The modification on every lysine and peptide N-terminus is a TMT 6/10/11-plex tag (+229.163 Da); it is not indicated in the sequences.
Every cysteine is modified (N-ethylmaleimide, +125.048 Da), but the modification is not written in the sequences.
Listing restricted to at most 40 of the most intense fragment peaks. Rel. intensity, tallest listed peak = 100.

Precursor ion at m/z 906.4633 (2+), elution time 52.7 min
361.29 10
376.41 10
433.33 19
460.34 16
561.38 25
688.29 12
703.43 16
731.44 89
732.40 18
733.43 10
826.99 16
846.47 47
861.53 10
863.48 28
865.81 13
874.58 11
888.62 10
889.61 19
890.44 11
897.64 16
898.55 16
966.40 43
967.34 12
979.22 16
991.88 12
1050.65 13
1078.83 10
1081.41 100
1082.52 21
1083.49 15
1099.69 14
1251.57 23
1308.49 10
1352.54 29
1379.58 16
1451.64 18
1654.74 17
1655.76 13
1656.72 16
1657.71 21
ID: MVCYDDGLGAGK
Reliability: high, 99%
Mods: only the fixed ones; Chemical formula: C73[13C]8H128N16[15N]2O24S2; Explained intensity: 63%; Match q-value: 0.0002; Protein: Integrin beta-1-binding protein 1 (Itgb1bp1, O35671)
Fragment annotation: 376.41 is y1 | 433.33 is y2 | 561.38 is y4 | 731.44 is y6 | 846.47 is y7 | 1352.54 is y10 | 1451.64 is y11 | 361.29 is b1 | 460.34 is b2 | 688.29 is b3 | 966.40 is b5 | 1081.41 is b6 | 1251.57 is b8 | 1308.49 is b9 | 1379.58 is b10 | 897.64 is p-H2O++ | 732.40 is y6 isotope | 967.34 is b5 isotope | 1082.52 is b6 isotope

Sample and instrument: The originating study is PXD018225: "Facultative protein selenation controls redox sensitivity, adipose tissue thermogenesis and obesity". Derived from Mus musculus. The digestion used trypsin. Measured on LTQ Orbitrap Velos (CID). Fragment tolerance: 0.5 m/z.